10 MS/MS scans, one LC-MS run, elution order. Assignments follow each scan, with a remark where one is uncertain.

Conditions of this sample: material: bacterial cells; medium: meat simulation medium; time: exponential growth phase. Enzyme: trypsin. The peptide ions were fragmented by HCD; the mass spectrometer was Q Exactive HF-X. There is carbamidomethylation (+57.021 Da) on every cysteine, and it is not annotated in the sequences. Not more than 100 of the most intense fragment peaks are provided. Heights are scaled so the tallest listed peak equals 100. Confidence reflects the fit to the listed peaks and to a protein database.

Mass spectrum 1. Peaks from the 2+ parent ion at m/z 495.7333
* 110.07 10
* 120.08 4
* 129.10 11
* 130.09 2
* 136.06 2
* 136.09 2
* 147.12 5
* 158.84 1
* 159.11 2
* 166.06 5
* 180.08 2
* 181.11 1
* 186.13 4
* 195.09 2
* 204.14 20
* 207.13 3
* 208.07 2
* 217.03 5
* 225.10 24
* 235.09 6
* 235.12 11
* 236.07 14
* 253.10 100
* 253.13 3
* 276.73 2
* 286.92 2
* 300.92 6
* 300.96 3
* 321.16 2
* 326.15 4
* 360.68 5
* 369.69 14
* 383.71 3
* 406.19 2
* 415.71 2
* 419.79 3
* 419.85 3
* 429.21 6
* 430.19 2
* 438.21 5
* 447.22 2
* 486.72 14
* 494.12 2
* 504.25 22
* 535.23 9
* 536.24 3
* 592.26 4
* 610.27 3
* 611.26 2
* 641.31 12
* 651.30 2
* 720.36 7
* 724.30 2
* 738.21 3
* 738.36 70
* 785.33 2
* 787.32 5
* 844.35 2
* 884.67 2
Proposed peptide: not identified
Measured neutral mass: 989.452 Da

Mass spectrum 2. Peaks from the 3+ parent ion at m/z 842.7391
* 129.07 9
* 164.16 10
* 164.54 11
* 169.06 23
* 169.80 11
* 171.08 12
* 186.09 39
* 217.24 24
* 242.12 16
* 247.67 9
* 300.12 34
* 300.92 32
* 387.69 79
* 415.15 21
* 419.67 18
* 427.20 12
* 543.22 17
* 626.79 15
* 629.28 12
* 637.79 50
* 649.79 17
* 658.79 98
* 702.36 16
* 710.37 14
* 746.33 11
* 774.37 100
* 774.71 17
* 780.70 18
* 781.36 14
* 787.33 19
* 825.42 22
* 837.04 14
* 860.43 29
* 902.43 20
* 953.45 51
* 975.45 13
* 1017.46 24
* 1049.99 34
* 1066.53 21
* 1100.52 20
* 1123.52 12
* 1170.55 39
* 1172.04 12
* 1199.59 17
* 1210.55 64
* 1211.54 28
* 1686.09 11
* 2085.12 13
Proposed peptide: none found
Measured neutral mass: 2525.195 Da

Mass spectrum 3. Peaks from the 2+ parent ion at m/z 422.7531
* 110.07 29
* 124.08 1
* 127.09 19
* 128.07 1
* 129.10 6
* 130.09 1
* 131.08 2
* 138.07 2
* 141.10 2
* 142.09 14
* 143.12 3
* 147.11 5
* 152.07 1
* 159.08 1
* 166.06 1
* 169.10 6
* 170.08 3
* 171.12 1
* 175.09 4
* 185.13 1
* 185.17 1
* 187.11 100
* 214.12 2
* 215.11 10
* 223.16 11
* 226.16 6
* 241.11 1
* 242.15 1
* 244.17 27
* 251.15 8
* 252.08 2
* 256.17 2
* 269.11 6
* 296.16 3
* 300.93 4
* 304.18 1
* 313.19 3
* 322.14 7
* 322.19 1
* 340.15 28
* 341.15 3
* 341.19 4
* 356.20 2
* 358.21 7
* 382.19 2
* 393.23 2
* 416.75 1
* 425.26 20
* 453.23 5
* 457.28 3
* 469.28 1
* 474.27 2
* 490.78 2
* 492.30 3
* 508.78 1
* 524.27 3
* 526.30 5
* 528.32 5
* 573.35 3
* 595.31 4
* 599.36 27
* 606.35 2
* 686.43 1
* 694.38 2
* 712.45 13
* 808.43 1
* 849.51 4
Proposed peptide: unknown
Measured neutral mass: 843.492 Da

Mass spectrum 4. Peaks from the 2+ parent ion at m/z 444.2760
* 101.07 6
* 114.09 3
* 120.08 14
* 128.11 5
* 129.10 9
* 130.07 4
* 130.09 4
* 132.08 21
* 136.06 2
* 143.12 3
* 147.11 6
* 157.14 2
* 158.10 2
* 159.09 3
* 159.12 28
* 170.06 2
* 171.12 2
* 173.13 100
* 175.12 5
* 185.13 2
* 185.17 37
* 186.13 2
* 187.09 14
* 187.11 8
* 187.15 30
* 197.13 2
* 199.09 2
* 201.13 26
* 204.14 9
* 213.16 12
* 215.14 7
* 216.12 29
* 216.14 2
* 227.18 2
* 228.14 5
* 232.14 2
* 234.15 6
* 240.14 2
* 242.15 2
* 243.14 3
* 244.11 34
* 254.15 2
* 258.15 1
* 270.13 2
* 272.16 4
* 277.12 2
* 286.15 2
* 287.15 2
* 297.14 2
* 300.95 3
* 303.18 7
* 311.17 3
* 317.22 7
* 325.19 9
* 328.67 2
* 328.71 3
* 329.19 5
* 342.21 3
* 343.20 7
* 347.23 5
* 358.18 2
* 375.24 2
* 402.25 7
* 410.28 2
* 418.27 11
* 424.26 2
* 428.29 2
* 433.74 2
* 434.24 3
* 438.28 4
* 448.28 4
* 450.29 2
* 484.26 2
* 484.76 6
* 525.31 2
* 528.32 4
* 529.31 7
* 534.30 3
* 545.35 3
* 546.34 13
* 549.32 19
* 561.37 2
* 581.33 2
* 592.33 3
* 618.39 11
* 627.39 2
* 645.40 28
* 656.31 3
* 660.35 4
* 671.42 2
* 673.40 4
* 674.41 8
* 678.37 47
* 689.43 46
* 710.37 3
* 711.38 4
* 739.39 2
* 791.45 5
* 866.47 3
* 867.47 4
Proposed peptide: TIGAKVNGK
Probability: 0.45
Measured neutral mass: 886.537 Da
Peak assignments:
y1-H2O	129.10
y1-NH3	130.09
y1	147.11
y2-H2O	186.13
y2-NH3	187.11
a2	187.15
b2-H2O	197.13
y2	204.14
b2	215.14
b3-H2O	254.15
b3	272.16
b4-H2O	325.19
b4	343.20
y5-NH3	528.32
y5	545.35
y7	673.40

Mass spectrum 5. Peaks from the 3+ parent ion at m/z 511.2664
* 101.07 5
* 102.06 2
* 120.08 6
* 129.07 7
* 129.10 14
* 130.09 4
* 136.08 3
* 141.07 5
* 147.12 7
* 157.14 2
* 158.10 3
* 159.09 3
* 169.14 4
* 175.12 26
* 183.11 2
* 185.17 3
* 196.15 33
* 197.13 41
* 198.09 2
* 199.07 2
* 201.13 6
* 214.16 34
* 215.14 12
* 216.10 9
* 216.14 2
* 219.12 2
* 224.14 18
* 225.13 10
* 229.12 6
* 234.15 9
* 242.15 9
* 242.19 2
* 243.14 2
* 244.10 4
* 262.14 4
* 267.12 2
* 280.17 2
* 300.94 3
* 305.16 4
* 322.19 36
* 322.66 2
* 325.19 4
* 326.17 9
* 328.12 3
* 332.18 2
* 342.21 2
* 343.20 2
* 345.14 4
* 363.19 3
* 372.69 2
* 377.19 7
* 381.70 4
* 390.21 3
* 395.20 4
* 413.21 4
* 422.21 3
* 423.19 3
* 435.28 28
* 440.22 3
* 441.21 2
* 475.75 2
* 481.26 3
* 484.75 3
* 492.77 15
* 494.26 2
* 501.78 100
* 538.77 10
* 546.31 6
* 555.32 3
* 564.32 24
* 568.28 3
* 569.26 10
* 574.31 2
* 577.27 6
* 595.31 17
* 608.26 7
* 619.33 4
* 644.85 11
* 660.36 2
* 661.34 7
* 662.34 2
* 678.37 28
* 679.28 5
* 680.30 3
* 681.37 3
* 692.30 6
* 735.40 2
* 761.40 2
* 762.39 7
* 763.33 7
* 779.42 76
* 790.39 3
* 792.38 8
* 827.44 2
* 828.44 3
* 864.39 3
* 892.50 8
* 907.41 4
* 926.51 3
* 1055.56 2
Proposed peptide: LKTPDLTADWEDK
Probability: 0.90
Calculated monoisotopic mass: 1530.7566 Da; Precursor mass error: +13.5 ppm; Species: Brochothrix thermosphacta; Measured neutral mass: 1530.777 Da
Peak assignments:
imm E	102.06
y1-H2O	129.10
y1-NH3	130.09
y1	147.12
imm W	159.09
b2	242.19
y2	262.14
b5	555.32
y4	577.27
y5	692.30
y6	763.33
y7	864.39
Apparently also in the isolation window: QLTNELFR, charge 2, m/z 510.79; its peaks: y1 175.12, b2 242.15, y2 322.19, b3 343.20, y3 435.28, y4 564.32, y5 678.37, y6 779.42, y7 892.50

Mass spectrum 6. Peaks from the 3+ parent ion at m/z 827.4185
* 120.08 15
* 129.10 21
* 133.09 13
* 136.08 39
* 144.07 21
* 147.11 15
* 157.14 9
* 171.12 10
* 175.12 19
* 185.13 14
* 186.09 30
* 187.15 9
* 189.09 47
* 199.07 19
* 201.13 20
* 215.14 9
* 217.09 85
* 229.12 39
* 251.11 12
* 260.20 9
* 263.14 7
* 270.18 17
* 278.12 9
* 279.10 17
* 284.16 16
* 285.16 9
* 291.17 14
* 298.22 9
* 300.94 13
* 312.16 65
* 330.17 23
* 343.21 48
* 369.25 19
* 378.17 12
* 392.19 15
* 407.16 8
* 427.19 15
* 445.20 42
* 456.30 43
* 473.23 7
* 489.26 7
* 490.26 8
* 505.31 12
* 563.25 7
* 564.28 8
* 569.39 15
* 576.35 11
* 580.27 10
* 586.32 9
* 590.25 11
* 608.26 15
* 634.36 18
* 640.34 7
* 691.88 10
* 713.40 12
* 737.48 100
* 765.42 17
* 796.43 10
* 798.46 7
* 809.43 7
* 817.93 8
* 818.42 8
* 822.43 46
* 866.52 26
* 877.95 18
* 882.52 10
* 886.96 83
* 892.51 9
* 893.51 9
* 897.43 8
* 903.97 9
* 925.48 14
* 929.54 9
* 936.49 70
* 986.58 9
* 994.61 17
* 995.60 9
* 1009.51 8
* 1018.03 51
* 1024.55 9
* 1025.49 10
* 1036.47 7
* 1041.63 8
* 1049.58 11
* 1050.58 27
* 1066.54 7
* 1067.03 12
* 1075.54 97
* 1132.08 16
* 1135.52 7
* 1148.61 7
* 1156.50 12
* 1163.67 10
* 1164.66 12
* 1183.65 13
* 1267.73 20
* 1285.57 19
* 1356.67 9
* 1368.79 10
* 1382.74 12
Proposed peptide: none found
Measured neutral mass: 2479.234 Da

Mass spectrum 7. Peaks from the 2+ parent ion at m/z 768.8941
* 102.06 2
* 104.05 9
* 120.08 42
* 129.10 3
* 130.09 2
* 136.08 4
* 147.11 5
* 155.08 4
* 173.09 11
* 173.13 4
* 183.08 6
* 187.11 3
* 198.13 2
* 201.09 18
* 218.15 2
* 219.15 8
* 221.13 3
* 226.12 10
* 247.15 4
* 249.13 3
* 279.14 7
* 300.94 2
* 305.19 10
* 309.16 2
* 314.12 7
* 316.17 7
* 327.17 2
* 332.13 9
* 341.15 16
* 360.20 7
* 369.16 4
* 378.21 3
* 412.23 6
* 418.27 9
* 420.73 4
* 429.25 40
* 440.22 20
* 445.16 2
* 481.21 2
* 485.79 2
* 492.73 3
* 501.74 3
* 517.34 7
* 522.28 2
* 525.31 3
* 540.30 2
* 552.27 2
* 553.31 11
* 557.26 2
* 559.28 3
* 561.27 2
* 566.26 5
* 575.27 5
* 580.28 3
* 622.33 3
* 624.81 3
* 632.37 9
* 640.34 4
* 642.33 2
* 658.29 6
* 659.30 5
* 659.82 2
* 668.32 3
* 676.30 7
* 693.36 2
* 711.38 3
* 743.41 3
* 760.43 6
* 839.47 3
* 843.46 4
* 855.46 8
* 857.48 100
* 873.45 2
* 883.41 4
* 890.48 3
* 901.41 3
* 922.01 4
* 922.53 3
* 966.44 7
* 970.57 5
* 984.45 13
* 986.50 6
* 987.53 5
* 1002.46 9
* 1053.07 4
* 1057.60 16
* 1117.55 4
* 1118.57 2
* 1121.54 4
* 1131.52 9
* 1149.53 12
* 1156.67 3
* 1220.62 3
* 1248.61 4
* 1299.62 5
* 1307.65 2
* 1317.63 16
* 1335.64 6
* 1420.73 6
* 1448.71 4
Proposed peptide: unknown
Measured neutral mass: 1535.774 Da

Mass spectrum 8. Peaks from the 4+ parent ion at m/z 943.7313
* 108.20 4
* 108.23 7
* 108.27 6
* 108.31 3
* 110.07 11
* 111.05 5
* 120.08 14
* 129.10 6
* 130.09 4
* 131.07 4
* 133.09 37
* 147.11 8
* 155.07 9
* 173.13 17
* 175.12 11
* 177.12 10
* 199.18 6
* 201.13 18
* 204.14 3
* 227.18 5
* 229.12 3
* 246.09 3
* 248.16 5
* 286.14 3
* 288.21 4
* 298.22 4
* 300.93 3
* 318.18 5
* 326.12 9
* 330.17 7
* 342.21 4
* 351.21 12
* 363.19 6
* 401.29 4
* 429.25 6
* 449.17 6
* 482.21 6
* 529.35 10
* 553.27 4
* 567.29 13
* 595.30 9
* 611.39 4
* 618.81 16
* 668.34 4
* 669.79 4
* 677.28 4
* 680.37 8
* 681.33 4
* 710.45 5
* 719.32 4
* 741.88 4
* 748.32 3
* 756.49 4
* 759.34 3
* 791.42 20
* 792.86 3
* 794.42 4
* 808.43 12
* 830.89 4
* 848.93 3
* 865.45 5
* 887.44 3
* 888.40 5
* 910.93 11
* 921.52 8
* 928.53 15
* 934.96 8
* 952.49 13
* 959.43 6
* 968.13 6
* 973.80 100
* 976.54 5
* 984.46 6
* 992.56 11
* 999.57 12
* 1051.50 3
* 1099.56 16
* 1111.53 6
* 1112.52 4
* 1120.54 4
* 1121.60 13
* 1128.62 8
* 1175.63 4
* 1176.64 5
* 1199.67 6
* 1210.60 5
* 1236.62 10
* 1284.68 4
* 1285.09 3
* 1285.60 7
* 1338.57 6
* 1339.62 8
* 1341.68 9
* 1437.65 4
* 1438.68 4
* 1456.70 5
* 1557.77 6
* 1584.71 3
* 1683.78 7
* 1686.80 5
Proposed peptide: no peptide assigned
Measured neutral mass: 3770.896 Da

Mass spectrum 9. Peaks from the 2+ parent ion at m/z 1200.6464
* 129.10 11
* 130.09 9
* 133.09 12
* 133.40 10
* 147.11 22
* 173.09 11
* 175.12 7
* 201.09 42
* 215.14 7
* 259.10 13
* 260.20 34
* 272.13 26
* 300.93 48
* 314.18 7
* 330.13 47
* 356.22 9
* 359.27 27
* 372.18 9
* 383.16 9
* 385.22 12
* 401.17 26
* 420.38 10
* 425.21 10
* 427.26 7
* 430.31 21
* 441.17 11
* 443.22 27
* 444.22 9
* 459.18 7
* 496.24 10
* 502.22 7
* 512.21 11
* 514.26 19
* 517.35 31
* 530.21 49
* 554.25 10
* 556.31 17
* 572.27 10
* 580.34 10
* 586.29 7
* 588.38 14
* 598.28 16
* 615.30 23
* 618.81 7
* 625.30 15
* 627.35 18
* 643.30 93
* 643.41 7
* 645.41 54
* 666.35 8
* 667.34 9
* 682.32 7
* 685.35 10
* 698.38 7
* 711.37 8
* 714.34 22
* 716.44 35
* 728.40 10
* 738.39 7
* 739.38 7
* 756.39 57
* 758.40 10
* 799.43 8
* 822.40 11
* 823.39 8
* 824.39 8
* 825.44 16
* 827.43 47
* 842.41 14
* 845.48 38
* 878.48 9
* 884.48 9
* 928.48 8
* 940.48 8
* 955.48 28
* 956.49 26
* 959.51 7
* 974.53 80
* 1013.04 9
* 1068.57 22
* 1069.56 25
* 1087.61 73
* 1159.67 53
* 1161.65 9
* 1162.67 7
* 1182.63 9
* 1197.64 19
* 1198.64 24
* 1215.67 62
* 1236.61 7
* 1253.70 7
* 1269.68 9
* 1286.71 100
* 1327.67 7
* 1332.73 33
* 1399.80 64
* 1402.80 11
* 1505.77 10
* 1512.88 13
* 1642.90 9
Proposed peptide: unknown
Measured neutral mass: 2399.278 Da

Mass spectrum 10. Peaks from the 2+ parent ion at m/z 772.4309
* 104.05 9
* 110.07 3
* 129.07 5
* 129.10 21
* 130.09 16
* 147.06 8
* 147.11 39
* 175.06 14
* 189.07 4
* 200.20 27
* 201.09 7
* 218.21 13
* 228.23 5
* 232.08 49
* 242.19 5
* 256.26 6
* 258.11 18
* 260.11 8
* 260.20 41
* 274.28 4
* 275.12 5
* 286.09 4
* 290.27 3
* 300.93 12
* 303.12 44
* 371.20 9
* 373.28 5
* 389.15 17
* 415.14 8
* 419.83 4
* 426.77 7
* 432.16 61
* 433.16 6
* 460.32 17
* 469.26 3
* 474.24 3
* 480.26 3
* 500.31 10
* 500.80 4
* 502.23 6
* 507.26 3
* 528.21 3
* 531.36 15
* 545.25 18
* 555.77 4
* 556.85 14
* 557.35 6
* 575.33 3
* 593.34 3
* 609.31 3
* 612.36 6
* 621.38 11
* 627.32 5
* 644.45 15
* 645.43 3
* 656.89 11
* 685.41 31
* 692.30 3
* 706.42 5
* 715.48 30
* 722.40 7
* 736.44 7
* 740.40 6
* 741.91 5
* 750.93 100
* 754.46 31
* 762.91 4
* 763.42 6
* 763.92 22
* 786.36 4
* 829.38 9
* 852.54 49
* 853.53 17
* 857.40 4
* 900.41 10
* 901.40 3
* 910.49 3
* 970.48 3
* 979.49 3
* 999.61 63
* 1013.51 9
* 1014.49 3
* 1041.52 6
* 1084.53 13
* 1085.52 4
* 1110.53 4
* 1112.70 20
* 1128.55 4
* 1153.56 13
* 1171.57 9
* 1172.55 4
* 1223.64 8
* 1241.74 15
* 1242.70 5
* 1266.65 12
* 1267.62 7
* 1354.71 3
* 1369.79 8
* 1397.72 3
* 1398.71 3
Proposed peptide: unknown
Measured neutral mass: 1542.847 Da